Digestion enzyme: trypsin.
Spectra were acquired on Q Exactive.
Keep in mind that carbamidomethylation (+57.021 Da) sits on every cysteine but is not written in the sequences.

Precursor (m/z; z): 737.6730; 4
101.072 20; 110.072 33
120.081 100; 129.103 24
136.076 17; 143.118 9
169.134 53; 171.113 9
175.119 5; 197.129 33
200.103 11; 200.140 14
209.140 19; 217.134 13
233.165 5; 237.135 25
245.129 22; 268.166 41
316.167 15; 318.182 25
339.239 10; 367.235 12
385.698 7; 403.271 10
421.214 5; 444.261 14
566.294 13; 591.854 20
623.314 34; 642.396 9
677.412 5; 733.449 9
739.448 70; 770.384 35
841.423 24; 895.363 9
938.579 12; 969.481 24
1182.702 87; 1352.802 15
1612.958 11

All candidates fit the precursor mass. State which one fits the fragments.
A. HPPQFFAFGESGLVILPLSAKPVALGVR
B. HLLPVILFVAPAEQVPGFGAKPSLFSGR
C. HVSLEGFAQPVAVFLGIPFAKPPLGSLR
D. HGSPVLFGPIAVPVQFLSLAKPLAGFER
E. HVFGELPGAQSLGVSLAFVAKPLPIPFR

(C)
Matching b and y ions: 1 for A, 1 for B, 17 for C, 1 for D and 2 for E.

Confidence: 0.99
Peak annotations:
101.07  imm(Q)
110.07  imm(H)
120.08  imm(F)
143.12  internal-VA-CO
169.13  internal-PV-CO
171.11  internal-VA
175.12  y1
197.13  internal-PV
200.10  internal-AQ
200.14  internal-AK
209.14  a2
217.13  internal-PF-CO
237.14  b2
245.13  internal-PF
268.17  internal-PVA
316.17  internal-PFA
318.18  internal-AVF
367.24  internal-PVAV
385.70  b7^2+
421.21  b8^2+
444.26  internal-PFAK
566.29  b5
591.85  y11^2+
623.31  b6
642.40  y6
733.45  y14^2+
739.45  y7
770.38  b7
841.42  b8
938.58  y9
969.48  b9
1182.70  y11
1352.80  y13
1612.96  y15